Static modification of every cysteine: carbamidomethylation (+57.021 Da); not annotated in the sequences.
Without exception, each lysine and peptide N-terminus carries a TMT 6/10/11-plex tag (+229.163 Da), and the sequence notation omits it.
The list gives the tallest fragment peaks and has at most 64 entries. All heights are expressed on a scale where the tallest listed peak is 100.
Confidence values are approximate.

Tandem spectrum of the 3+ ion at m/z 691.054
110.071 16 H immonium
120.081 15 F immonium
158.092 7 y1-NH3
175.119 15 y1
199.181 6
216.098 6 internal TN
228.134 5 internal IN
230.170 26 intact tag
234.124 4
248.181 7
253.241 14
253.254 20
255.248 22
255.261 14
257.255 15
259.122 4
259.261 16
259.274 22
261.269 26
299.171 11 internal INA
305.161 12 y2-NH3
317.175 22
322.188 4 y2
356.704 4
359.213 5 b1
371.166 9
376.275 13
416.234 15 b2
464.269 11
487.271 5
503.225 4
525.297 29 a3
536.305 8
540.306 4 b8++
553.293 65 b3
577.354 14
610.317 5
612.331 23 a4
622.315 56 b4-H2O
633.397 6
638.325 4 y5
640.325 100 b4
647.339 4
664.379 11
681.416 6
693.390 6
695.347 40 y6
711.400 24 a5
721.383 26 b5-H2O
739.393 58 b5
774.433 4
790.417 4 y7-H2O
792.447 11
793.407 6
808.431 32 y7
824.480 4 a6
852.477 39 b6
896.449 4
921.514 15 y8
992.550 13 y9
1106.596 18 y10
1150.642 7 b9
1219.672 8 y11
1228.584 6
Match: EGHSVLINALIGTTNFR
Match confidence: 0.99
Intensity explained: 68%
Bond coverage: 14 of 16
Taxon: Mytilus galloprovincialis
Observed mass: 2070.140 Da
Order not shown by the fragments: T13-N15

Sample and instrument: Sampled organism(s): Mytilus galloprovincialis. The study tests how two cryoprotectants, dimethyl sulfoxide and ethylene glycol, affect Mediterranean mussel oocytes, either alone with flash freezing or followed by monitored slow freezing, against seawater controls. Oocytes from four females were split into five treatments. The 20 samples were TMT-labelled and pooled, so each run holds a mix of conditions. Experimental condition: material: oocytes; multiplexed conditions: seawater control, DMSO 1.5 M, ethylene glycol 1.5 M, each cryoprotectant with flash freezing or monitored slow freezing; fraction: 7. Digestion of the proteins employed trypsin. Acquired on LTQ Orbitrap Elite.